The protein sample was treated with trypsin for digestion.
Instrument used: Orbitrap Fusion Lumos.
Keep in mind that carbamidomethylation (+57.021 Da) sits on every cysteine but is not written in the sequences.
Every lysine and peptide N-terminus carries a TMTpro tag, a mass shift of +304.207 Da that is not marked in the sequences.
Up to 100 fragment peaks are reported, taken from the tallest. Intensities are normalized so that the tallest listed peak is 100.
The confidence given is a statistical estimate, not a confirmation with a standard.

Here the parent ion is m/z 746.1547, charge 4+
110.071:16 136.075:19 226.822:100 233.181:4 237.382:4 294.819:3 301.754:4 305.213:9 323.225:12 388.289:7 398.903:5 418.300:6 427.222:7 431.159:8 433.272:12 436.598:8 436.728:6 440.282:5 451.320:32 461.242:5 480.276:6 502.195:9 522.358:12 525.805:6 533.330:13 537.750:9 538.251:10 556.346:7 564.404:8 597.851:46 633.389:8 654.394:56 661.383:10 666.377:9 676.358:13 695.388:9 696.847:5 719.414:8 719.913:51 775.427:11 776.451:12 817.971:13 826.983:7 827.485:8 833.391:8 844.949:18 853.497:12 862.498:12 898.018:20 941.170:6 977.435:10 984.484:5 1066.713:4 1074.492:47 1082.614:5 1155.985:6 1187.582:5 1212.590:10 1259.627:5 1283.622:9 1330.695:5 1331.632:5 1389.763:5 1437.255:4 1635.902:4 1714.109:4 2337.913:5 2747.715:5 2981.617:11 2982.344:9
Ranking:
#1 VNDKELMITAALPGSGEWGTQR [confident, 99%]
Modified residues: only the fixed ones; Theoretical neutral mass: 2980.5937 Da; Share of listed intensity explained: 42%; Bond coverage: 12 of 21
Assignments: 461.242 -> y4, 833.391 -> y7, 977.435 -> y9, 1074.492 -> y10, 537.750 -> y10^2+, 1187.582 -> y11, 533.330 -> b4^2+, 597.851 -> b5^2+, 654.394 -> b6^2+, 719.913 -> b7^2+, 776.451 -> b8^2+, 826.983 -> b9^2+, 862.498 -> b10^2+, 898.018 -> b11^2+, 1635.902 -> b9-17, 817.971 -> b9-18^2+, 853.497 -> b10-18^2+, 305.213 -> cleaved tag, 538.251 -> y10^2+ iso1, 827.485 -> b9^2+ iso1